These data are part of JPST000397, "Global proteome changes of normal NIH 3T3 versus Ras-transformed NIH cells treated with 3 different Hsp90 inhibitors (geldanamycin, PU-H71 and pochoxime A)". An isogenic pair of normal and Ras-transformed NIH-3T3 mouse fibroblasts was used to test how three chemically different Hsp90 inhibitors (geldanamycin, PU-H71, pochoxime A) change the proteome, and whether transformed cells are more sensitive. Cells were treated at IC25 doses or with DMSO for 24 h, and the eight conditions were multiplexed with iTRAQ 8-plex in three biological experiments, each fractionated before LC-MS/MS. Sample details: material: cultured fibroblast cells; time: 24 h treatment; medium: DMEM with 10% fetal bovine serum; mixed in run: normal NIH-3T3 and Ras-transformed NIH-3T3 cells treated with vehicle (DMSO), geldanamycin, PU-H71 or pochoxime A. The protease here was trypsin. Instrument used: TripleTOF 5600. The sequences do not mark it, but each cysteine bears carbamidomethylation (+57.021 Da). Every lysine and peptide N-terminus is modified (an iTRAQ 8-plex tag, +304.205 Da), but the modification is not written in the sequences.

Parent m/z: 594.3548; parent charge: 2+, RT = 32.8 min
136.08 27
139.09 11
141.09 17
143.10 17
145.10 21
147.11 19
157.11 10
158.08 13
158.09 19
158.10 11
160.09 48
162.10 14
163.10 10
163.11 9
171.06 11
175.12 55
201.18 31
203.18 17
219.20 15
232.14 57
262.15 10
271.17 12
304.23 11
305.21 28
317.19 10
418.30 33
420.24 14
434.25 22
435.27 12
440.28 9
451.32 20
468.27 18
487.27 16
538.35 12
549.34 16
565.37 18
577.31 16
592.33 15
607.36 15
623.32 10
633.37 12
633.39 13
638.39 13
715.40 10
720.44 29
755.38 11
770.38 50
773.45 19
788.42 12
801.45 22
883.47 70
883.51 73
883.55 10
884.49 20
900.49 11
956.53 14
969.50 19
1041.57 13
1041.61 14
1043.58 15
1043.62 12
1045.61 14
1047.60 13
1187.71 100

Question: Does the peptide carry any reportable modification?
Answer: No modification to report.

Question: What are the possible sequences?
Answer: YIGYVIR
Chance of being right: 98%
Alternative assignments: n/a

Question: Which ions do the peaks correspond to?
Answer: immonium Y at 136.08; y1 at 175.12; y2-NH3 at 271.17; cleaved tag at 305.21; a1 at 440.28; b1 at 468.27; y5 at 607.36; b3 at 638.39; y6 at 720.44; a4 at 773.45; b4 at 801.45; precursor at 1187.71